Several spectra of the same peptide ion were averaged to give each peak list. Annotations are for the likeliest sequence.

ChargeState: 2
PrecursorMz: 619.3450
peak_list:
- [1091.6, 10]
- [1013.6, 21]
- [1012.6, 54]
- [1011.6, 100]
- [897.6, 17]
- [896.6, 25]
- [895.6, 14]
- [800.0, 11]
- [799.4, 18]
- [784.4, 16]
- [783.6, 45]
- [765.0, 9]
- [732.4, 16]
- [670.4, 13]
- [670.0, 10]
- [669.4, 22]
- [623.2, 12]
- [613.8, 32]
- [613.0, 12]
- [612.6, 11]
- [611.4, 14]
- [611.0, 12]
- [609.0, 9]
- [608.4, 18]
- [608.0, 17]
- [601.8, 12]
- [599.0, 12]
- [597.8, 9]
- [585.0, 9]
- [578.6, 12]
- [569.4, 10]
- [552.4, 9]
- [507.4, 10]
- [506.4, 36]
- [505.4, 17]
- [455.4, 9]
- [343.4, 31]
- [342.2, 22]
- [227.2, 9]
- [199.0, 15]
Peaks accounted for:
343.4 y3 +PVK
506.4 y4 +Y
669.4 y5 +Y
783.6 y6 +N
896.6 y7 +I
1011.6 y8 +D
227.2 b2 +II
342.2 b3 +D
455.4 b4 +I
569.4 b5 +N
732.4 b6 +Y
895.6 b7 +Y
1091.6 b9 +PV
552.4 b5-NH3
507.4 y4+i
784.4 y6+i
897.6 y7+i
1012.6 y8+i
Putative peptide: IIDINYYPVK
Confidence: secure
Chemical formula: C60H92N12O16; Intensity explained: 60%; Organism: Danio rerio

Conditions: Biological source: Danio rerio. Precursor fragmentation: CID. Low-resolution MS/MS; allow 0.5 m/z on fragment masses.